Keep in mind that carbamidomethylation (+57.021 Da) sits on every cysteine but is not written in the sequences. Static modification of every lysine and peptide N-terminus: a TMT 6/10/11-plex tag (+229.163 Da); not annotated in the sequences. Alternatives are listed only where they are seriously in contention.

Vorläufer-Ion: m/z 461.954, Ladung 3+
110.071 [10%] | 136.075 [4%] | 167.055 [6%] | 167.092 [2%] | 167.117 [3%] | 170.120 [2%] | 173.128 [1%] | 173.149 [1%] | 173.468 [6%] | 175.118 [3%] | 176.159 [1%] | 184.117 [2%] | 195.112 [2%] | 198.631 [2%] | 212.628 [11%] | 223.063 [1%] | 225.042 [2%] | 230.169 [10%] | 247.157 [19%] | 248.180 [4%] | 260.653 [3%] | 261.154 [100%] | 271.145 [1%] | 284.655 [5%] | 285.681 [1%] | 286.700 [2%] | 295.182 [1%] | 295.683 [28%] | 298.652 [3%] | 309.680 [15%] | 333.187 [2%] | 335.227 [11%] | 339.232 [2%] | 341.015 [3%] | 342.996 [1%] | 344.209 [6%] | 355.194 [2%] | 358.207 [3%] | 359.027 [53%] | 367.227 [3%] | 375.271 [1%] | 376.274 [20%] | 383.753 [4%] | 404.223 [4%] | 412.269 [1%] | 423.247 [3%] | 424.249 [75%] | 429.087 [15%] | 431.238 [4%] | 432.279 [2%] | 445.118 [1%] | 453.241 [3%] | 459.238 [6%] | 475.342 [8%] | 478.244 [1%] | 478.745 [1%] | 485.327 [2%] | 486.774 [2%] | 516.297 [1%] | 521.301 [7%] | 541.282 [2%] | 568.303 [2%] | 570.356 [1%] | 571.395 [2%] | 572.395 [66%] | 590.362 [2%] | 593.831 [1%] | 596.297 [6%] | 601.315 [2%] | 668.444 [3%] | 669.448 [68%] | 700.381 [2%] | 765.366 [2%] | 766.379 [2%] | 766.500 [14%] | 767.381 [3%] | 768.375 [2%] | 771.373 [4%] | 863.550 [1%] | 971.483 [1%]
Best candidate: HGPPPPPVK (99%)
PTMs: only the fixed ones; Bonds covered: 8 of 8; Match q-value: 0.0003; Protein match: SH3 domain-containing protein (CTHT_0034660, G0S6E8); Residues: 254-262; Protein's organism: Chaetomium thermophilum; Order not shown by the fragments: none
Assigned peaks: 110.07 immonium H, 167.12 PP-28 internal, 184.12 b1^2, 195.11 PP internal, 212.63 b2^2, 230.17 cleaved tag, 261.15 b3^2, 286.70 y3^2, 309.68 b4^2, 335.23 y4^2, 339.23 a1, 358.21 b5^2, 367.23 b1, 376.27 y1, 383.75 y5^2, 424.25 b2, 432.28 y6^2, 475.34 y2, 521.30 b3, 572.40 y3, 669.45 y4, 766.50 y5, 863.55 y6

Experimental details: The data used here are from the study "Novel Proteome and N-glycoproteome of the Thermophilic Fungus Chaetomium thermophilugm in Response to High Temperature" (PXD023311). Sampled organism(s): Thermochaetoides thermophila. Sample details: strain: CGMCC 3.17990; material: mycelium; medium: CCM medium; time: 3 days growth; temperature: 30, 50 and 55 °C mixed in one TMT set; fraction: 12. Enzyme used for proteolysis: trypsin. Fragment spectra were generated by HCD and measured on Q Exactive Plus.